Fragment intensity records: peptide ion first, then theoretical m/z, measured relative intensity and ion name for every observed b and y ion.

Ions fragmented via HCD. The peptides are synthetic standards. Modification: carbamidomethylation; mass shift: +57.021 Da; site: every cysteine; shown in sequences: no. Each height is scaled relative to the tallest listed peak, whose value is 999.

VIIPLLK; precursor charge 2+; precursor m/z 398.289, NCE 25
147.113:29 y1
213.160:552 b2
235.670:15 y4 2+
260.197:141 y2
292.213:47 y5 2+
326.244:34 b3
348.755:3 y6 2+
373.281:37 y3
423.297:9 b4
470.334:684 y4
536.381:2 b5
583.418:999 y5
696.502:169 y6

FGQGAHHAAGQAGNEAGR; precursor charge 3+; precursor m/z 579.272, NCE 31
175.119:50 y1
205.097:208 b2
232.140:76 y2
273.635:34 y5 2+
303.178:249 y3
333.156:88 b3
337.664:17 y7 2+
368.170:94 b7 2+
401.694:10 y8 2+
403.688:214 b8 2+
430.204:42 y9 2+
432.220:159 y4
439.207:228 b9 2+
467.718:177 b10 2+
531.747:491 b11 2+
546.263:219 y5
567.265:176 b12 2+
569.771:233 y12 2+
595.776:47 b13 2+
598.273:61 b6
603.284:999 y6
638.300:216 y13 2+
652.798:16 b14 2+
673.819:92 y14 2+
674.322:915 y7
702.330:644 y15 2+
717.319:51 b15 2+
735.332:94 b7
766.359:95 y16 2+
794.870:753 y17 2+
802.380:108 y8
806.369:88 b8
859.402:420 y9
877.406:75 b9
930.439:299 y10
934.428:129 b10
1001.476:242 y11
1062.486:49 b11
1138.535:106 y12

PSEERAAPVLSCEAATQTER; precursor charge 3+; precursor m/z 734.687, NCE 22
175.119:99 y1
185.092:48 b2
304.162:103 y2
314.135:27 b3
353.180:29 y6 2+
371.180:62 b7 2+
405.209:267 y3
419.706:177 b8 2+
453.220:27 y8 2+
469.241:476 b9 2+
525.783:695 b10 2+
569.299:385 b11 2+
576.751:310 y10 2+
633.293:165 y11 2+
634.315:844 y5
649.314:263 b12 2+
705.353:993 y6
713.835:971 b13 2+
731.354:290 y13 2+
741.353:469 b7
749.354:863 b14 2+
776.390:999 y7
784.872:462 b15 2+
835.396:169 b16 2+
899.425:105 b17 2+
905.432:505 y8
937.474:419 b9
1009.484:47 y18 2+
1014.471:38 b19 2+
1050.558:408 b10
1065.463:264 y9
1137.590:191 b11
1152.495:374 y10
1265.579:69 y11

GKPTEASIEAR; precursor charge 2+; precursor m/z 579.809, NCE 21
175.119:7 y1
186.124:354 b2
246.156:83 y2
283.176:9 b3
375.199:8 y3
384.224:11 b4
487.251:999 y9 2+
488.283:12 y4
513.267:32 b5
551.299:9 y10 2+
575.315:48 y5
584.304:22 b6
646.352:62 y6
671.336:6 b7
775.394:32 y7
784.420:8 b8
876.442:34 y8
913.463:51 b9
973.495:555 y9

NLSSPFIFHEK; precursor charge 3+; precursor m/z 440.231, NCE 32
147.113:450 y1
207.111:70 y3 2+
228.134:260 b2
276.155:135 y2
280.645:94 y4 2+
337.187:45 y5 2+
410.721:40 y6 2+
413.214:496 y3
459.248:999 y7 2+
502.764:77 y8 2+
546.280:44 y9 2+
560.283:627 y4
673.367:528 y5
820.435:465 y6
917.488:304 y7

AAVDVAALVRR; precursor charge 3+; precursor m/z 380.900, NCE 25
143.081:127 b2
175.119:44 y1
215.648:1 y3 2+
242.150:16 b3
272.190:3 y4 2+
307.708:13 y5 2+
331.220:4 y2
343.227:69 y6 2+
357.177:15 b4
392.761:365 y7 2+
430.288:8 y3
450.275:790 y8 2+
456.245:5 b5
499.809:999 y9 2+
535.327:267 y10 2+
543.373:9 y4
614.410:11 y5
685.447:11 y6
784.515:2 y7
899.542:2 y8

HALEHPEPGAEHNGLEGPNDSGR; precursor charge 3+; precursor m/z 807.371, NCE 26
209.103:702 b2
451.230:428 b4
588.289:543 b5
626.787:323 y12 2+
702.317:735 y7
710.324:571 b13 2+
738.834:310 b14 2+
803.864:999 y16 2+
814.384:420 b7
831.359:408 y8
859.898:531 b16 2+
916.912:723 y18 2+
985.441:266 y19 2+
1001.465:229 y10
1049.962:344 y20 2+
1051.470:404 b20 2+
1106.504:696 y21 2+
1115.508:279 y11
1168.538:224 b11

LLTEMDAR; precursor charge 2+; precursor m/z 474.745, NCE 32
175.119:180 y1
227.175:200 b2
246.156:332 y2
328.223:11 b3
361.183:71 y3
361.661:12 y6 2+
492.223:262 y4
621.266:204 y5
722.314:999 y6
835.398:132 y7

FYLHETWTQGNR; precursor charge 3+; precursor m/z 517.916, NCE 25
175.119:53 y1
237.625:102 y4 2+
288.148:257 y5 2+
289.162:16 y2
311.139:158 b2
346.183:850 y3
381.188:56 y6 2+
396.190:29 b6 2+
474.242:999 y4
489.229:282 b7 2+
539.753:83 b8 2+
561.282:67 b4
564.763:187 y9 2+
575.290:873 y5
603.783:56 b9 2+
621.305:443 y10 2+
690.325:95 b5
702.836:760 y11 2+
761.369:105 y6
791.372:326 b6
862.417:75 y7
977.452:260 b7
991.459:103 y8
1078.499:85 b8

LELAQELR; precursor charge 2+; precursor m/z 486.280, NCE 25
175.119:35 y1
243.134:746 b2
273.156:17 y4 2+
288.203:62 y2
308.674:13 y5 2+
356.218:116 b3
365.216:126 y6 2+
417.246:79 y3
427.255:27 b4
429.738:13 y7 2+
545.304:237 y4
555.314:9 b5
616.341:456 y5
684.356:8 b6
729.425:999 y6
797.440:2 b7
858.468:159 y7

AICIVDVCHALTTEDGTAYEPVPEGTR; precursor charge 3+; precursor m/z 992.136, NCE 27
175.119:28 y1
185.128:36 b2
280.145:31 y5 2+
333.188:63 y3
345.159:213 b3
378.206:53 y7 2+
458.243:92 b4
462.231:11 y4
524.259:9 y9 2+
557.312:44 b5
559.283:539 y5
570.270:21 b10 2+
626.812:15 b11 2+
658.352:20 y6
672.339:26 b6
677.336:20 b12 2+
696.326:26 y13 2+
755.405:999 y7
771.407:28 b7
849.895:26 b15 2+
878.406:32 b16 2+
884.447:356 y8
928.930:33 b17 2+
931.438:18 b8
964.448:47 b18 2+
1022.485:12 y19 2+
1047.510:573 y9
1102.500:22 y20 2+
1110.501:15 b20 2+
1118.548:204 y10
1139.534:61 b10
1152.034:18 y21 2+
1209.547:49 y22 2+
1219.595:35 y11
1252.618:180 b11
1259.082:53 y23 2+
1276.617:65 y12
1315.624:30 y24 2+
1353.665:71 b12
1391.644:68 y13
1395.639:31 y25 2+
1400.644:10 b26 2+
1454.713:19 b13
1520.686:15 y14
1583.756:41 b14
1621.734:17 y15
1698.783:18 b15
1755.804:10 b16
1927.889:10 b18